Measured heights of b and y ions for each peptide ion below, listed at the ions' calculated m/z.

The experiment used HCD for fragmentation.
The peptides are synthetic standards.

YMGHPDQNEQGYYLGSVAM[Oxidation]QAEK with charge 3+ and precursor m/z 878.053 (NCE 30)
147.113 7 y1
276.155 4 y2
347.193 6 y3
475.251 8 y4
489.191 8 b4
525.268 2 y10(2+)
536.711 5 b9(2+)
600.741 9 b10(2+)
622.286 13 y5
693.324 37 y6
701.271 5 b6
710.783 20 b12(2+)
829.330 6 b7
879.424 27 y8
936.445 100 y9
943.373 8 b8
1049.530 38 y10
1072.415 13 b9
1200.474 11 b10
1212.593 18 y11
1257.495 20 b11
1420.559 20 b12
1432.678 2 y13
1583.622 2 b13

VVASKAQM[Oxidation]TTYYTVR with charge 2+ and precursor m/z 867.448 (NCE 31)
175.119 41 y1
199.144 68 b2
270.181 36 b3
357.213 14 b4
375.235 18 y3
485.308 14 b5
556.345 32 b6
689.345 41 y11(2+)
701.362 27 y5
732.861 41 y12(2+)
768.380 68 y13(2+)
802.409 27 y6
903.457 50 y7
1050.492 41 y8
1178.551 55 y9
1249.588 100 y10
1535.752 18 y13

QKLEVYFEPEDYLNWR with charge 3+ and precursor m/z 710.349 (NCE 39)
175.119 51 y1
257.161 6 b2
361.198 21 y2
370.245 11 b3
381.213 6 b6(2+)
475.241 33 y3
499.287 8 b4
546.759 11 y8(2+)
588.325 38 y4
598.356 7 b5
751.389 100 y5
761.419 45 b6
866.416 79 y6
908.488 5 b7
995.458 54 y7
1092.511 93 y8
1221.553 5 y9
1368.622 4 y10

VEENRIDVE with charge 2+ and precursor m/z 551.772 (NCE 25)
148.060 50 y1
229.118 59 b2
247.129 27 y2
358.161 5 b3
362.156 7 y3
428.712 40 b7(2+)
437.717 2 y7(2+)
475.240 3 y4
478.246 26 b8(2+)
502.238 5 y8(2+)
628.305 14 b5
631.341 5 y5
741.389 19 b6
745.384 17 y6
856.416 88 b7
874.427 100 y7
955.484 57 b8
1003.469 34 y8

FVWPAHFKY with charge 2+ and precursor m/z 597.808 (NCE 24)
182.081 16 y1
247.144 40 b2
310.176 6 y2
381.700 2 y6(2+)
433.223 20 b3
457.245 4 y3
474.740 100 y7(2+)
507.271 7 b8(2+)
524.274 7 y8(2+)
530.276 2 b4
594.303 5 y4
665.341 4 y5
738.372 4 b6
762.393 93 y6
885.441 6 b7
948.473 84 y7
1047.541 3 y8

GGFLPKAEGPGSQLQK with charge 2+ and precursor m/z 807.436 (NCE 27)
147.113 5 y1
262.119 43 b3
275.171 8 y2
375.203 10 b4
388.255 7 y3
472.255 3 b5
516.314 2 y4
571.812 3 y11(2+)
600.350 1 b6
603.346 2 y5
613.812 3 b13(2+)
620.338 100 y12(2+)
670.354 4 b14(2+)
671.388 8 b7
676.880 13 y13(2+)
734.383 2 b15(2+)
750.414 3 y14(2+)
757.420 8 y7
800.430 14 b8
814.442 23 y8
857.452 5 b9
943.484 14 y9
1011.526 1 b11
1014.521 22 y10
1098.558 3 b12
1142.616 7 y11
1226.616 6 b13
1239.669 63 y12
1339.700 9 b14
1467.759 3 b15

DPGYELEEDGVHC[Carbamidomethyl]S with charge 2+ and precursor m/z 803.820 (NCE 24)
213.087 34 b2
266.081 27 y2
270.108 78 b3
403.139 75 y3
433.172 73 b4
559.229 53 y5
562.214 100 b5
671.283 23 b12(2+)
674.256 33 y6
675.298 82 b6
697.780 22 y12(2+)
932.341 77 y8
933.384 42 b8
1045.426 77 y9
1174.468 86 y10

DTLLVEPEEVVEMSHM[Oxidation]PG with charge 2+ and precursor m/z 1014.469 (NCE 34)
173.092 9 y2
217.082 26 b2
320.127 9 y3
330.166 100 b3
443.250 74 b4
457.186 12 y4
542.318 14 b5
544.218 7 y5
566.244 10 y10(2+)
671.361 3 b6
675.259 9 y6
679.292 3 y12(2+)
804.302 9 y7
903.370 9 y8
1002.438 3 y9
1131.481 3 y10
1357.576 16 y12
1486.619 3 y13

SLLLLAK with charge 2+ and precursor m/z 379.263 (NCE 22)
147.113 2 y1
201.123 34 b2
218.150 6 y2
279.205 3 y5(2+)
314.207 5 b3
331.234 9 y3
335.747 3 y6(2+)
427.292 1 b4
444.318 21 y4
557.402 100 y5
670.486 3 y6

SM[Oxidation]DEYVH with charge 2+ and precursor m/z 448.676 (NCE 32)
156.077 100 y1
235.075 11 b2
255.145 20 y2
350.102 4 b3
405.160 2 y6(2+)
418.208 10 y3
479.144 2 b4
547.251 8 y4
662.278 28 y5
809.313 2 y6

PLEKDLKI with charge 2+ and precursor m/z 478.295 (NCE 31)
132.102 100 y1
211.144 86 b2
260.197 90 y2
340.187 29 b3
373.281 62 y3
412.747 90 b7(2+)
488.308 29 y4
583.309 57 b5
616.403 95 y5
696.393 86 b6
745.445 86 y6
858.529 90 y7

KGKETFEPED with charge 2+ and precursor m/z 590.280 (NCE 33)
134.045 6 y1
186.124 3 b2
263.087 8 y2
314.219 5 b3
360.140 100 y3
410.714 4 b7(2+)
443.261 4 b4
459.240 29 b8(2+)
489.183 3 y4
523.761 24 b9(2+)
544.309 4 b5
691.377 10 b6
820.420 73 b7
917.473 1 b8
1046.515 1 b9
1051.458 3 y9

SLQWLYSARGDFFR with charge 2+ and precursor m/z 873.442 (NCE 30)
175.119 35 y1
201.123 11 b2
322.187 3 y2
329.182 27 b3
469.256 100 y3
515.261 16 b4
559.773 2 y9(2+)
616.315 2 y10(2+)
628.345 9 b5
641.304 7 y5
709.354 5 y11(2+)
773.383 8 y12(2+)
829.926 2 y13(2+)
1105.579 4 b9
1118.538 3 y9
1277.627 56 b11
1424.696 3 b12
1571.764 7 b13